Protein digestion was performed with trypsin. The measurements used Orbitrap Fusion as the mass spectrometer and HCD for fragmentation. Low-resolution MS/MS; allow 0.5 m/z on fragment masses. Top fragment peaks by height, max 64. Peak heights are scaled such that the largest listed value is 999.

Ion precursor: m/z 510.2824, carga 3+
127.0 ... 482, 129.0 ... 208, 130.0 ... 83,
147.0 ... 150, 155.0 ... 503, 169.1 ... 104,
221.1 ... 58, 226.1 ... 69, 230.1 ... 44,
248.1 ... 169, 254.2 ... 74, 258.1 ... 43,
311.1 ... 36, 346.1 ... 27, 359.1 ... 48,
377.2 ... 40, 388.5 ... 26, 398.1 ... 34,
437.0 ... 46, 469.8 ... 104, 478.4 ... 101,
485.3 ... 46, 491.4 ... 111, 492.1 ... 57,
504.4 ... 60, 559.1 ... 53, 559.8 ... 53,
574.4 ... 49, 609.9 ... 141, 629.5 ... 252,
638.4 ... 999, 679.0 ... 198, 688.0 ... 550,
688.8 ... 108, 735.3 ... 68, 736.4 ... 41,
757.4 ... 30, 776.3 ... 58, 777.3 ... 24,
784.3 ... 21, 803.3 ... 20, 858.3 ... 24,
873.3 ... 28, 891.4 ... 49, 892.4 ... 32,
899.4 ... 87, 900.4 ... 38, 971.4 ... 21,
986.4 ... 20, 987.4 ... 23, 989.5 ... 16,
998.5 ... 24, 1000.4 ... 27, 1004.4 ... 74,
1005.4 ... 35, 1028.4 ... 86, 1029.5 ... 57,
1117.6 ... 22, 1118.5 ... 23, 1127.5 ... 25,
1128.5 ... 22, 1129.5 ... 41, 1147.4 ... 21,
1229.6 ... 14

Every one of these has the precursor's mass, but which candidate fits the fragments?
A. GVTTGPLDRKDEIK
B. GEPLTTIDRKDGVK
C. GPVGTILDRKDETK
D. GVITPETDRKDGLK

C, peptide GPVGTILDRKDETK. Series b and y, matched ions: 5 for A, 3 for B, 17 for C and 4 for D.

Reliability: very strong, 99%
Explained peaks: 127.0 -> a2, 129.0 -> y1-H2O, 147.0 -> y1, 155.0 -> b2, 226.1 -> a3, 230.1 -> y2-H2O, 248.1 -> y2, 254.2 -> b3, 311.1 -> b4, 359.1 -> y3-H2O, 491.4 -> y13+++, 609.9 -> y10++, 629.5 -> y11-H2O++, 638.4 -> y11++, 679.0 -> y12-H2O++, 688.0 -> y12++, 735.3 -> b8-H2O, 776.3 -> y6, 777.3 -> y6 iso1, 873.3 -> y7-H2O, 986.4 -> y8-H2O, 987.4 -> y8-NH3, 1004.4 -> y8, 1005.4 -> y8 iso1, 1117.6 -> y9